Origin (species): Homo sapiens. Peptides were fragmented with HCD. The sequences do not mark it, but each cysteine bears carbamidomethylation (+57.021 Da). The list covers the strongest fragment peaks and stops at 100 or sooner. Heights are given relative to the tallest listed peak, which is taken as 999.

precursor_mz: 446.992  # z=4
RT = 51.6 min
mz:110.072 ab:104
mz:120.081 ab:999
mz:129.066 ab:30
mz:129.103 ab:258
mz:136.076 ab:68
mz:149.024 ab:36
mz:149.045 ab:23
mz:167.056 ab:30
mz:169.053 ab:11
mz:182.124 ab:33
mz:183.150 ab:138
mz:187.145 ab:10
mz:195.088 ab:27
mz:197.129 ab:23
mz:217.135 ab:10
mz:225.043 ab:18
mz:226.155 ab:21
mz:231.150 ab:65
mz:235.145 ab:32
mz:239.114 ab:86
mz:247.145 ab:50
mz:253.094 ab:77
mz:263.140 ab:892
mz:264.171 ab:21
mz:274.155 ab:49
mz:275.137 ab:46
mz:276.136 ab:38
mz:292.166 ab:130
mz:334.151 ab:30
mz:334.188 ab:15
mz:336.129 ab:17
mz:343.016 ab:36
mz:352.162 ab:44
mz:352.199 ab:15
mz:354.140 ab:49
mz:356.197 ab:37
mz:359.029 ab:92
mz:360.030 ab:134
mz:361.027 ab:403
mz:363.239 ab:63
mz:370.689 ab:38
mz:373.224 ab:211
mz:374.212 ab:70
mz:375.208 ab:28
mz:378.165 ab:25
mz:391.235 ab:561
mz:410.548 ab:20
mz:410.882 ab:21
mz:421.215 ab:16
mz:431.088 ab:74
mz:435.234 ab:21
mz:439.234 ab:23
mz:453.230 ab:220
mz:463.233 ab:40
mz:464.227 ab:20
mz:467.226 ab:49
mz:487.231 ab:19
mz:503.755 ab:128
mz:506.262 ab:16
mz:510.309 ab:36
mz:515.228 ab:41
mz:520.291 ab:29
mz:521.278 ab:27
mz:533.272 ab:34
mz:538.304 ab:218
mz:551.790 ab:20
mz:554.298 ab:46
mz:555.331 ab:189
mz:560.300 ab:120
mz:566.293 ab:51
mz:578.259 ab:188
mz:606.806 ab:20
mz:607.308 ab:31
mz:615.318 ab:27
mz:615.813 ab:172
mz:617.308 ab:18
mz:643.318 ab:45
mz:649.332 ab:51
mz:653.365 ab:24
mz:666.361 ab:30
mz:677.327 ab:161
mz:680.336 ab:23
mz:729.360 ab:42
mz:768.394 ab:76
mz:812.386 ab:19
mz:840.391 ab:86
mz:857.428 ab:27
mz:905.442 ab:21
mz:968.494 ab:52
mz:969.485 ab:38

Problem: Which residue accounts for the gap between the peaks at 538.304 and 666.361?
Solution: Peak-to-peak difference 128.057; matches glutamine (Q), residue mass 128.059.

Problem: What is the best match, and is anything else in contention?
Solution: KYVFQLTHDVYKPF
Posterior probability: 99%

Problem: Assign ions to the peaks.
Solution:
m/z 110.072: Imm-H
m/z 120.081: Imm-F
m/z 136.076: Imm-Y
m/z 226.155: KP internal
m/z 239.114: TH internal
m/z 247.145: VF internal
m/z 253.094: HD internal
m/z 263.140: y2
m/z 264.171: a2
m/z 274.155: b2-H2O
m/z 275.137: b2-NH3
m/z 276.136: FQ internal
m/z 292.166: b2
m/z 334.188: LTH-H2O internal
m/z 336.129: THD-H2O internal
m/z 352.162: HDV internal
m/z 352.199: LTH internal
m/z 354.140: THD internal
m/z 363.239: a3
m/z 373.224: b3-H2O
m/z 374.212: b3-NH3
m/z 378.165: DVY internal
m/z 391.235: b3
m/z 453.230: y7++
m/z 467.226: LTHD internal
m/z 503.755: y8++
m/z 506.262: DVYK internal
m/z 510.309: a4
m/z 515.228: HDVY internal
m/z 520.291: b4-H2O
m/z 521.278: b4-NH3
m/z 538.304: b4
m/z 554.298: y4
m/z 560.300: y9++
m/z 615.318: y10-H2O++
m/z 615.813: y10-NH3++
m/z 649.332: b5-NH3
m/z 653.365: y5
m/z 666.361: b5
m/z 768.394: y6

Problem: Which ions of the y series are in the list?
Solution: y2, y4, y5, y6, y7, y8 and y9.

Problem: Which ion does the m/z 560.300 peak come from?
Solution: mz=560.300; ion=y9++; description=the last 9 residues (LTHDVYKPF), charge 2+